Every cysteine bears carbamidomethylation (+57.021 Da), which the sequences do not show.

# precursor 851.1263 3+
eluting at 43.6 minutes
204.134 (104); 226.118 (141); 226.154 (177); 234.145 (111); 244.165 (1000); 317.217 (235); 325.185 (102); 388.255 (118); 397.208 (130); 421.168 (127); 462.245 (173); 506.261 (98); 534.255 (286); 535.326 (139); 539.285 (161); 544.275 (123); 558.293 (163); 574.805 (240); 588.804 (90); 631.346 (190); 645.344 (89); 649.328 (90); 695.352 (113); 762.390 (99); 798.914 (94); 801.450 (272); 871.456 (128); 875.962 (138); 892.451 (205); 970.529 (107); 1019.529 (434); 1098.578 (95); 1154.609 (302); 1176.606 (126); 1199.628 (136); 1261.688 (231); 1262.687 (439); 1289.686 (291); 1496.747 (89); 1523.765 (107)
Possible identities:
* RIESYKDGGVAIPQVHPVVFDPK [0.90]
Modifications: none
Explained intensity: 61%
Bonds covered: 7 of 22
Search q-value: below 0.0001
Species: Phaeodactylum tricornutum
Residues whose order the peaks leave open: R1-Y5, K6-D7, G8-A11, P13-H16, P17-V19, F20-D21, P22-K23
Marked peaks:
* 226.12 = int PQ
* 226.15 = y2-H2O
* 244.17 = y2
* 325.19 = int PQV
* 462.25 = int PQVH
* 506.26 = y4
* 544.28 = b10-H2O^2
* 558.29 = int PVVFD
* 574.81 = y10-NH3^2
* 588.80 = b11^2
* 645.34 = b12^2
* 649.33 = b5
* 798.91 = b15-NH3^2
* 801.45 = y7
* 875.96 = b16^2
* 892.45 = b7
* 1154.61 = b21^2
* 1176.61 = b11
* 1261.69 = a12
* 1262.69 = y11
* 1289.69 = b12

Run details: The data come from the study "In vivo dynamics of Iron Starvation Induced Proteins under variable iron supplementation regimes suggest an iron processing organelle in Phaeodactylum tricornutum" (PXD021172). Sample source (organism): Phaeodactylum tricornutum. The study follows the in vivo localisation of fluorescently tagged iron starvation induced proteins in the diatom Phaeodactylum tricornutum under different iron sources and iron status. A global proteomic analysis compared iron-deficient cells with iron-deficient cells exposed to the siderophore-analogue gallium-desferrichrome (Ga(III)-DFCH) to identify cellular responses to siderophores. Experimental condition: material: cells. enzyme=trypsin. What were the spectra measured on? Q Exactive Plus.